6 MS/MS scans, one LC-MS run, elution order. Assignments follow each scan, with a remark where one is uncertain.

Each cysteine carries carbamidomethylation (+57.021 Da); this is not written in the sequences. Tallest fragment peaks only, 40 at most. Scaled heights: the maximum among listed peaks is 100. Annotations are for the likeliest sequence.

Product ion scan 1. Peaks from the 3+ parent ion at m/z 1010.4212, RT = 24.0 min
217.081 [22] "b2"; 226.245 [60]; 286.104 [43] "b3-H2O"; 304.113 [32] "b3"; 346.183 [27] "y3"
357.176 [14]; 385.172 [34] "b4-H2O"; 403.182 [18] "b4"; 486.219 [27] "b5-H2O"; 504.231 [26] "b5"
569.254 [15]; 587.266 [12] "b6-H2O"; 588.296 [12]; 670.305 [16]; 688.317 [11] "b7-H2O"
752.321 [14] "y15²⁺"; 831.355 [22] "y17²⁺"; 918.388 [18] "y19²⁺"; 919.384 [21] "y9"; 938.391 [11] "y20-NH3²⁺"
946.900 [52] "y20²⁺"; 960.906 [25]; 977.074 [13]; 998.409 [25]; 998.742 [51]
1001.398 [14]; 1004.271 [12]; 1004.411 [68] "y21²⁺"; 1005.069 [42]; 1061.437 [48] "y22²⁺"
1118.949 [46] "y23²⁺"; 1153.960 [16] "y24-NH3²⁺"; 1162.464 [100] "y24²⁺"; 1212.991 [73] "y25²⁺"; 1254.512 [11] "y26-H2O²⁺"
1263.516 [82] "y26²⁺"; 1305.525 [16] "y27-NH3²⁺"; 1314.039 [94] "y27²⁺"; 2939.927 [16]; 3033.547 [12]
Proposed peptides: {"TDSVTTTSDNN[Deamidated]GSSSASATTSHGAENSDGNR": "98%"}
Order taken from the database: T1-D2, S15-A16, S17-H22, G23-D28, G29-R31

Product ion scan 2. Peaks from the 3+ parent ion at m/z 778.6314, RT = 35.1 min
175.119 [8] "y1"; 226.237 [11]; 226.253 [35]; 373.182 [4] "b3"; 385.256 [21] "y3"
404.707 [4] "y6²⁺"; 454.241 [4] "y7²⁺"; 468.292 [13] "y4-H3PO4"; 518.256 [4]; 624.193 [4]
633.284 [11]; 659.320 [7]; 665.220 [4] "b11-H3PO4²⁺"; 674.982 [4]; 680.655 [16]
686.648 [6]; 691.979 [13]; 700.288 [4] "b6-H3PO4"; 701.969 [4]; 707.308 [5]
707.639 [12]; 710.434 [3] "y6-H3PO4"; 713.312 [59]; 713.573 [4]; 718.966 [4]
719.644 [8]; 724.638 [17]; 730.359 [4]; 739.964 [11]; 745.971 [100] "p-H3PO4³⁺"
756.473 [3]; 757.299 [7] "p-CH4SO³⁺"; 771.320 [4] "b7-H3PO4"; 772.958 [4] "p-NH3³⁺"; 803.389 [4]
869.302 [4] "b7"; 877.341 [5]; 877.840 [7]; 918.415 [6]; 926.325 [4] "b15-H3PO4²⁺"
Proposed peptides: {"RTDES[Phospho]EAM[Oxidation]S[Phospho]EDVNKT[Phospho]PLR": "85%", "something else": "15%"}
Order taken from the database: R1-D3, E4-A7, M8-D11, N13-T15, P16-L17

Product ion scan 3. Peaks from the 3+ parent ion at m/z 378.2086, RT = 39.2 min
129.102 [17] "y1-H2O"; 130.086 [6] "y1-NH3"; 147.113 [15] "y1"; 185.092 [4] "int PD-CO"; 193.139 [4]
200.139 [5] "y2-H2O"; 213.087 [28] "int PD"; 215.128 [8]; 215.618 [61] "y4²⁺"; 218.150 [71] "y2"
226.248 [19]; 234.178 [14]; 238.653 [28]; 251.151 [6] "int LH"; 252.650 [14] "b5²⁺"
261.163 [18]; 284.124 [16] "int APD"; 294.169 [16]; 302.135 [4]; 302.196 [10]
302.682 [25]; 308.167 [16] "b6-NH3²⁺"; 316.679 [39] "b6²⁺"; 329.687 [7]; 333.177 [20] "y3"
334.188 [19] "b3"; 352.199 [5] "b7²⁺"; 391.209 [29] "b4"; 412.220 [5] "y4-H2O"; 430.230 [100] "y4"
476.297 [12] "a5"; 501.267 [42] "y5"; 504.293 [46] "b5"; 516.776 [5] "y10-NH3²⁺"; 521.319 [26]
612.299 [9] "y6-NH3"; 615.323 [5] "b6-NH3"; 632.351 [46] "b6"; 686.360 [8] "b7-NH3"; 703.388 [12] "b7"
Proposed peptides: {"T[Dehydrated]LHGLQAPDAK": "85%", "something else": "15%"}
Order taken from the database: T1-H3

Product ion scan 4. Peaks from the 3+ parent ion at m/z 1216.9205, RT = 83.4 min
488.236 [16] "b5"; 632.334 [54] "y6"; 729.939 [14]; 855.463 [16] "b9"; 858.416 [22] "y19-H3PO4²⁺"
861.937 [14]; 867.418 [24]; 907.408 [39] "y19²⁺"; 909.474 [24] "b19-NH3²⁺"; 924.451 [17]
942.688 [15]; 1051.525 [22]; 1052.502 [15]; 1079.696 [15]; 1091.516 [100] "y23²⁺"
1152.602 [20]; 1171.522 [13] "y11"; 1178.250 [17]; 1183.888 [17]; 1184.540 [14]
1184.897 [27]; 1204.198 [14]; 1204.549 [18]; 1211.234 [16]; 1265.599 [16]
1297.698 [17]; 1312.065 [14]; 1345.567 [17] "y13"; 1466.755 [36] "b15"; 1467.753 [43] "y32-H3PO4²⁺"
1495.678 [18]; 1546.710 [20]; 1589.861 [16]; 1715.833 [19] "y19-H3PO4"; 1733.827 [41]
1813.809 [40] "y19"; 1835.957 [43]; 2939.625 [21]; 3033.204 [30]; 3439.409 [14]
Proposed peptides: {"SESALKPAAPIGNTEPGTLPSGAGVSSPSSST[Phospho]PASTTR picked at isotope +1": "15%", "SESALKPAAPIGN[Deamidated]TEPGTLPSGAGVS[Phospho]SPSSSTPASTTR": "10%", "SESALKPAAPIGNTEPGTLPSGAGVSSPSSS[Phospho]TPASTTR picked at isotope +1": "10%", "SESALKPAAPIGNTEPGTLPSGAGVSSPSS[Phospho]STPASTTR picked at isotope +1": "10%", "something else": "55%"}

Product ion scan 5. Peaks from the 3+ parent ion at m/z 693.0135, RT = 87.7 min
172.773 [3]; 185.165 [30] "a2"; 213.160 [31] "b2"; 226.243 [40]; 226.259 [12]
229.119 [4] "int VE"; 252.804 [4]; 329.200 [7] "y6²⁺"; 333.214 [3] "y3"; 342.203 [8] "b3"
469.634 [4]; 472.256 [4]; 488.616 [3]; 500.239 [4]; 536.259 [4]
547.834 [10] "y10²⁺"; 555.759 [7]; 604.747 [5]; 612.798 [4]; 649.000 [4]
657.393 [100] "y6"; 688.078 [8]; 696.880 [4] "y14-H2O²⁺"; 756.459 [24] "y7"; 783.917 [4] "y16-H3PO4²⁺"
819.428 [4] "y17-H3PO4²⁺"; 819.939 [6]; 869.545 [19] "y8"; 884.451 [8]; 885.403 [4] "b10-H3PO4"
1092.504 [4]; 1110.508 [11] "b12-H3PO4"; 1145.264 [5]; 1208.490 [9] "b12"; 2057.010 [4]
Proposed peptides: {"IVEAS[Phospho]SGN[Deamidated]GSPQLVPLNSVK": "90%"}
Order taken from the database: I1-V2, A4-S10, P11-Q12, P15-N17, S18-K20

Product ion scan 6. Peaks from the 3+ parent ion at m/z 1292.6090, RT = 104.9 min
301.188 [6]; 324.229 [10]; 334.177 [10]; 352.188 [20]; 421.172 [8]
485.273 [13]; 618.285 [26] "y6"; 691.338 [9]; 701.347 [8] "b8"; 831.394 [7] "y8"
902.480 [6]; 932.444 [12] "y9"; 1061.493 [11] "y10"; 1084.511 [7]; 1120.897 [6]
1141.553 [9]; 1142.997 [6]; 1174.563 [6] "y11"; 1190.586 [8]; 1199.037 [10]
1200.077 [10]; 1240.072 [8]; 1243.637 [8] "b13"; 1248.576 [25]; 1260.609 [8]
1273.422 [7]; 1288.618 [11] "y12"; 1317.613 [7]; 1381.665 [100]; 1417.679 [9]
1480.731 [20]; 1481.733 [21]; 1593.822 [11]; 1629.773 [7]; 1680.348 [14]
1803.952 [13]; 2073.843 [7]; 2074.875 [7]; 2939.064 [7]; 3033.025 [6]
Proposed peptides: {"GLSDSAAVNN[Deamidated]TLVNLDEASGGETEIQNLETNVGGENNK picked at isotope +1": "25%", "GLSDSAAVN[Deamidated]NTLVNLDEASGGETEIQNLETNVGGENNK picked at isotope +1": "20%", "GLSDSAAVNNTLVNLDEASGGETEIQ[Deamidated]NLETNVGGENNK picked at isotope +1": "5%", "something else": "50%"}

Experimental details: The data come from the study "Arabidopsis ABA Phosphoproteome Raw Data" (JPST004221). The analysed material came from Arabidopsis thaliana. Recorded for this sample: strain: Col-0; genotype: wild type; material: root; treatment: abscisic acid (ABA); dose: 50 µM; time: 0 min; extract: phosphopeptide enrichment (HAMMOC). The protein sample was treated with trypsin for digestion. Acquired on Q Exactive with HCD.